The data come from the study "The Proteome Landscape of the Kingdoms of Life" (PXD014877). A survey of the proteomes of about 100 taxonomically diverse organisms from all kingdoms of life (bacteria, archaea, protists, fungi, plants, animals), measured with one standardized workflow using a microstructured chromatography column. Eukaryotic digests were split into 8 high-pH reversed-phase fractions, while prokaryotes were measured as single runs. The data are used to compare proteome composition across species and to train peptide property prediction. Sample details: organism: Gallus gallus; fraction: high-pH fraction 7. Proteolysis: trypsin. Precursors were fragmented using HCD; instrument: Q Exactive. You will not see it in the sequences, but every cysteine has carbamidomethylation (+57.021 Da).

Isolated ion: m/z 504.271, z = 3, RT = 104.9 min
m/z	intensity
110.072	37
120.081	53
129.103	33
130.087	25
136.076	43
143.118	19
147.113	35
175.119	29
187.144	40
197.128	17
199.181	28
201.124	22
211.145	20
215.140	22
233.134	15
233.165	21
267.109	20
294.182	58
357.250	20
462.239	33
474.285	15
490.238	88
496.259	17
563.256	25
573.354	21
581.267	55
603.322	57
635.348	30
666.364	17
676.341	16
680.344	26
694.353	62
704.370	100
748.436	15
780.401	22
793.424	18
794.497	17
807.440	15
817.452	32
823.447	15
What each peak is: y1+ at 175.119, y4+ at 490.238, y5+ at 603.322, y6+ at 704.370, y7+ at 817.452, b2+ at 267.109, b6+ at 581.267, b7+ at 694.353, b8+ at 807.440, b6-H2O+ at 563.256, b7-H2O+ at 676.341, LT-CO internal at 187.144, LT-H2O internal at 197.128, LT internal at 215.140, H immonium at 110.072
Top candidate: EHSGIGILTLNNSR
Assignment confidence: 99%
Could also be: -
Elemental formula: C63H107N21O22 | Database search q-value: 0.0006 | Taxon: Gallus gallus | Measured neutral mass: 1509.791 Da | Residues the ladder does not order: E1-H2, S3-G6, N11-S13